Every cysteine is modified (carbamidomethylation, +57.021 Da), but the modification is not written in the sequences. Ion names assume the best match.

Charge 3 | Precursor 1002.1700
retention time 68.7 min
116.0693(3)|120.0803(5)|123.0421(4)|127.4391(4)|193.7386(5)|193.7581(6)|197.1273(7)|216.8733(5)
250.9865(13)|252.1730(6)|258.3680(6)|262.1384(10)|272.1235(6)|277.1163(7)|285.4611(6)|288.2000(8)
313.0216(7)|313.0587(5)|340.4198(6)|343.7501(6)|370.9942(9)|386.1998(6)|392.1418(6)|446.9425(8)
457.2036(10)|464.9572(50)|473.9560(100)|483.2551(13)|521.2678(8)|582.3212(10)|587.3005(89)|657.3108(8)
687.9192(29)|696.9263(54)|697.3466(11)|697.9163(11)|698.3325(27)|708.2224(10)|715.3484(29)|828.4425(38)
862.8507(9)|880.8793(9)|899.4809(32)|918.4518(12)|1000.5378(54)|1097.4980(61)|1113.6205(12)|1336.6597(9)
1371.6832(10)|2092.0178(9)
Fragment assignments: 120.08 -> F immonium; 262.14 -> y2; 386.20 -> GTNL internal; 392.14 -> FED internal; 457.20 -> b4-H2O; 483.26 -> PGTNL internal; 582.32 -> PGTNLV internal; 587.30 -> y5; 697.35 -> y6-H2O; 698.33 -> y6-NH3; 828.44 -> y7; 899.48 -> y8; 1000.54 -> y9; 1113.62 -> y10
Ranking:
1. ETPFLSNPGTNLVFEDEITALQPEVDK at M+1 (confidence 0.80)
2. ETPFLSNPGTN(+0.98)LVFEDEITALQPEVDK (confidence 0.05)
3. something else (confidence 0.15)
Neutral mass: 3003.488 Da (M+1 peak)

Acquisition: The sample was prepared from Homo sapiens. enzyme=trypsin. Fragmentation | HCD.